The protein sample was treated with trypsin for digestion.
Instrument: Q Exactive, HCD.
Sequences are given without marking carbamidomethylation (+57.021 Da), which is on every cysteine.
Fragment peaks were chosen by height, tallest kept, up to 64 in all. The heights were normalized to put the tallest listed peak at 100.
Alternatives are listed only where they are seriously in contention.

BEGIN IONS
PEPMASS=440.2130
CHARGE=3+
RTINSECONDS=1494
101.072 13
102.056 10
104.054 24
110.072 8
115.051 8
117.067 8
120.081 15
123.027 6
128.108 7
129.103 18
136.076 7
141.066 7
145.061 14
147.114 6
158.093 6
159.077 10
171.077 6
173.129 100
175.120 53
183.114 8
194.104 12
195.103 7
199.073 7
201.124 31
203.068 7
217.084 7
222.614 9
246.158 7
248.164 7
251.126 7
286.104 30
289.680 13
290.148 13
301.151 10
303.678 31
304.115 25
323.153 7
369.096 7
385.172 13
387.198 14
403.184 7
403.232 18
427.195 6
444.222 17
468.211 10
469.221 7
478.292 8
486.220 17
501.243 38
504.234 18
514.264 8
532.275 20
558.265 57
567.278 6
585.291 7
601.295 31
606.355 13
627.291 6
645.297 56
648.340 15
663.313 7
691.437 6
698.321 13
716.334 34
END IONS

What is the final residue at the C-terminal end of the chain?
Arginine, written R.

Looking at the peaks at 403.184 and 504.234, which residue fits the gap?
Here the gap is 101.050, a match for threonine (T) with its residue mass of 101.048.

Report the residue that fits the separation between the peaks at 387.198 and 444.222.
The peaks are 57.024 apart, matching glycine (G) with residue mass 57.021.

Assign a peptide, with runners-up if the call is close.
TVSDTVASGGGPDR
Certainty: high, 99%

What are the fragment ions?
115.051  int GG
117.067  int SG-CO
141.066  int AS-H2O
145.061  int SG
158.093  y1-NH3
159.077  int AS
173.129  a2
175.120  y1
183.114  b2-H2O
194.104  y3^2+
199.073  int DT-H2O
201.124  b2
203.068  int SD
217.084  int DT
222.614  y4^2+
251.126  y5^2+
286.104  int SDT-H2O
290.148  y2
304.115  int SDT
323.153  y7^2+
385.172  b4-H2O
387.198  y3
403.184  b4
427.195  y4-NH3
444.222  y4
486.220  b5-H2O
501.243  y5
504.234  b5
558.265  y6
585.291  b6-H2O
627.291  y7-H2O
645.297  y7
698.321  y8-H2O
716.334  y8

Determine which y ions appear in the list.
y1, y2, y3, y4, y5, y6, y7 and y8.

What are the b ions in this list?
b2, b4 and b5.

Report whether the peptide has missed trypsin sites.
None present.